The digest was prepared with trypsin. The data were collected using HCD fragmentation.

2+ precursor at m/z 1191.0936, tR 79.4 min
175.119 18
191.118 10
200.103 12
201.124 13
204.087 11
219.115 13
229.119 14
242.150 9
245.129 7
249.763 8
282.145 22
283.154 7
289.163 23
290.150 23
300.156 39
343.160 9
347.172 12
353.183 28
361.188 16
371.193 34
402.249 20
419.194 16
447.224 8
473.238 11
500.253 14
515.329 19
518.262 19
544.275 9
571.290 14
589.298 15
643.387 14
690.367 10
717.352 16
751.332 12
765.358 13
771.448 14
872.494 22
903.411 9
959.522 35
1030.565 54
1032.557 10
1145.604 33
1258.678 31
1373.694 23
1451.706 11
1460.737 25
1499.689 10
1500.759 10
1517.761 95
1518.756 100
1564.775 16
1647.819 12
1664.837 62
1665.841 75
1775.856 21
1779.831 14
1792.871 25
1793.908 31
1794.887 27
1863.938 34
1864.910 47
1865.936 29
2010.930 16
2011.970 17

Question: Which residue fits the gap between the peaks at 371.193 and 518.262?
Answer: Measured gap 147.069 versus residue mass 147.068: a match to phenylalanine (F).

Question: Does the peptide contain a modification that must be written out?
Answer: No, none to report.

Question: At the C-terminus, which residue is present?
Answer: That is arginine (R).

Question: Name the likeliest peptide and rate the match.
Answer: EVAAFAQFGSDLDASTQQLLNR
Estimated confidence: almost certain

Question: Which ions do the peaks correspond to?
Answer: 175.119 = y1, 191.118 = internal AF-CO, 200.103 = internal AQ, 201.124 = a2, 219.115 = internal AF, 229.119 = b2, 242.150 = internal QL, 282.145 = b3-H2O, 289.163 = y2, 290.150 = internal AAF, 300.156 = b3, 347.172 = internal FAQ, 353.183 = b4-H2O, 361.188 = internal AAFA, 371.193 = b4, 402.249 = y3, 500.253 = b5-H2O, 515.329 = y4, 518.262 = b5, 571.290 = b6-H2O, 589.298 = b6, 643.387 = y5, 717.352 = b7, 771.448 = y6, 872.494 = y7, 959.522 = y8, 1030.565 = y9, 1145.604 = y10, 1258.678 = y11, 1373.694 = y12, 1460.737 = y13, 1517.761 = y14, 1518.756 = y14 13C, 1647.819 = y15-NH3, 1664.837 = y15, 1665.841 = y15 13C, 1775.856 = y16-NH3, 1792.871 = y16, 1863.938 = y17